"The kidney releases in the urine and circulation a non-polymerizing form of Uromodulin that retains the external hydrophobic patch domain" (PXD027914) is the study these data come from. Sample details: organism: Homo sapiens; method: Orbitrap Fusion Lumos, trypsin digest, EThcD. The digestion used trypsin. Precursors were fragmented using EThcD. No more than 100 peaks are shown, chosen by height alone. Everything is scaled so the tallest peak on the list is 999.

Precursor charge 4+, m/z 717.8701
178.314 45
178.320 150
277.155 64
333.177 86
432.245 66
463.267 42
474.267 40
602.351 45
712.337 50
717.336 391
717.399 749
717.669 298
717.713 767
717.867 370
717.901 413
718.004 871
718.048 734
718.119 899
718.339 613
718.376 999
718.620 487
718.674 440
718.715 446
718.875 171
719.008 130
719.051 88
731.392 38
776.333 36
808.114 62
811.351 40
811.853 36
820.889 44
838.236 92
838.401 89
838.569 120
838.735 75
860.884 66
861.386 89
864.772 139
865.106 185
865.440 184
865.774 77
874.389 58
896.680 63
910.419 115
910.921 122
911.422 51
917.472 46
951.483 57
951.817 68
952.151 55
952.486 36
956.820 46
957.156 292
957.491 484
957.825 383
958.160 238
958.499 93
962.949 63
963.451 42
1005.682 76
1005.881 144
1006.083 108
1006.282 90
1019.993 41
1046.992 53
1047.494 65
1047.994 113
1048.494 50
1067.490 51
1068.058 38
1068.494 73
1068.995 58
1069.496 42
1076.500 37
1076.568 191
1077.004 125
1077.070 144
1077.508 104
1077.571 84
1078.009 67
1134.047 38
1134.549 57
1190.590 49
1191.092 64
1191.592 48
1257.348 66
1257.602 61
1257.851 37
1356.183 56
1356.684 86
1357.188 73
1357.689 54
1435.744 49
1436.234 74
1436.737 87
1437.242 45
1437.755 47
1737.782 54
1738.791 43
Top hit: IYPGFPHGMPTTHADTINADLLAFIR (90%)
PTMs: none
Mass error: +2.9 ppm
Intensity explained: 10%
Bond coverage: 5 of 25
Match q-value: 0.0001
Precursor neutral mass: 2867.451 Da
Stretches of unproven order: I1-Y2, P3-A19, D20-L21, A23-I25
Peak annotations:
277.155	b2
717.867	precursor 4+
864.772	y24 3+
865.106	y24 3+ isotope
865.440	y24 3+ 2nd isotope
865.774	y24 3+ 3rd isotope
956.820	precursor 3+
1019.993	c19 2+
1134.047	c21 2+
1134.549	c21 2+ isotope
1190.590	c22 2+
1191.092	c22 2+ isotope
1191.592	c22 2+ 2nd isotope
1356.183	c25 2+
1356.684	c25 2+ isotope
1357.188	c25 2+ 2nd isotope
1357.689	c25 2+ 3rd isotope
Probably co-isolated: FGLQC[+57.0215]GGADLSEWEAVVDAK (3+, m/z 718.01): y3 333.177, y4 432.245, y6 602.351, y7 731.392, y8 917.472